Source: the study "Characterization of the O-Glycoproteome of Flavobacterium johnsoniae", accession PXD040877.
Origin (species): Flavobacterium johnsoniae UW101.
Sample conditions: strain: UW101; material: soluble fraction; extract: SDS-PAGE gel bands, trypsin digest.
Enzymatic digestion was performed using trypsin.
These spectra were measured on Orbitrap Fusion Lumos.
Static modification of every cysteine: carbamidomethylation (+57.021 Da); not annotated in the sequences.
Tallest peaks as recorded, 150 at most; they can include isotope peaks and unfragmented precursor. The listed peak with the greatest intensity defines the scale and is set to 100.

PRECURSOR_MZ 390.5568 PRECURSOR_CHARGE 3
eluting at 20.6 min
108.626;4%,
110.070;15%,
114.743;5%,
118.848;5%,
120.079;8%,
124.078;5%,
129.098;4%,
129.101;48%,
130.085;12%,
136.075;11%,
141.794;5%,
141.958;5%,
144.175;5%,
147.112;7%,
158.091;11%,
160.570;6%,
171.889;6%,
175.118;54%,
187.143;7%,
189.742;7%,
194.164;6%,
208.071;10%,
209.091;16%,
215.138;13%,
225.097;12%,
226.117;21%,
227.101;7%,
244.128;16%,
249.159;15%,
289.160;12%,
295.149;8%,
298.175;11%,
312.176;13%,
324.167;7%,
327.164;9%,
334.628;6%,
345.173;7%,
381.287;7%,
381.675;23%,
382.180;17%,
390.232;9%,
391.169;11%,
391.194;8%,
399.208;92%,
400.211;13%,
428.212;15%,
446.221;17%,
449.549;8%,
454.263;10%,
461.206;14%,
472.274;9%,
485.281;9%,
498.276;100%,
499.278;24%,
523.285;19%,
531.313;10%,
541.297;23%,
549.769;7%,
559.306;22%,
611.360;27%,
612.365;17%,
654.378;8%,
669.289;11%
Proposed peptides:
  DKTTIIVSHR | 0.99
PTMs: none; Chemical formula: C50H88N16O16; Calculated mass: 1168.6564 Da; Precursor mass error: -6.7 ppm; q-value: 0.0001; Organism: Flavobacterium johnsoniae; Order not fixed by the main ion series: D1-K2
Ions assigned:
y4 498.276
y3 399.208
y1 175.118
y5 611.360
y4 M+1 499.278
b5-H2O 541.297
b5 559.306
b2-H2O 226.117
y5 M+1 612.365
b4 446.221
b2 244.128
immonium H 110.070
b4-H2O 428.212
y3 M+1 400.211
y2 312.176
int TI 215.138
int SH 225.097
y1-NH3 158.091
a5 531.313
b3-H2O 327.164
y2-NH3 295.149
b6-H2O 654.378
b2-NH3 227.101
int VSH 324.167
int TI-CO 187.143
b3 345.173